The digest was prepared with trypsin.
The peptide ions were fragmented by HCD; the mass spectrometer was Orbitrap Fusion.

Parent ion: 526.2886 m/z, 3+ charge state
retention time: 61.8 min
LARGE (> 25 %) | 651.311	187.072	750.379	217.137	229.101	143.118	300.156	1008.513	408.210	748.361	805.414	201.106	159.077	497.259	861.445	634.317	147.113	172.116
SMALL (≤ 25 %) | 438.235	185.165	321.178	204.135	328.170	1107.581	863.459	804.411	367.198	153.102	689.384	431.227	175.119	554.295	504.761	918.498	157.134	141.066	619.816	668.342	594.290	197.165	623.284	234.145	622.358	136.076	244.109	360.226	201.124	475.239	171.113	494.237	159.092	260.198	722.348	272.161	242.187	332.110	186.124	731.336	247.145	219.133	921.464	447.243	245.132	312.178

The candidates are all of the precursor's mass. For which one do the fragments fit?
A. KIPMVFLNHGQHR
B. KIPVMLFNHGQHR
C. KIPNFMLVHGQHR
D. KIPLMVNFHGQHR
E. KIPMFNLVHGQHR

Option A. Ion types: b and y; matched: 14 for A, 10 for B, 8 for C, 7 for D and 10 for E.

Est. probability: 98%
Fragment ions: 175.12 (y1), 242.19 (b2), 312.18 (y2), 328.17 (internal-PMV), 431.23 (y7++), 475.24 (internal-PMVF), 497.26 (y4), 504.76 (y8++), 554.30 (y9++), 619.82 (y10++), 634.32 (y5), 668.34 (y11++), 731.34 (y6-NH3), 748.36 (y6), 861.45 (y7), 1008.51 (y8), 1107.58 (y9)
Likely also present: GELVGWSSSK, 2+, precursor 525.27. Ions: 147.11 (y1), 187.07 (b2), 234.15 (y2), 300.16 (b3), 321.18 (y3), 408.21 (y4), 594.29 (y5), 651.31 (y6), 750.38 (y7), 863.46 (y8)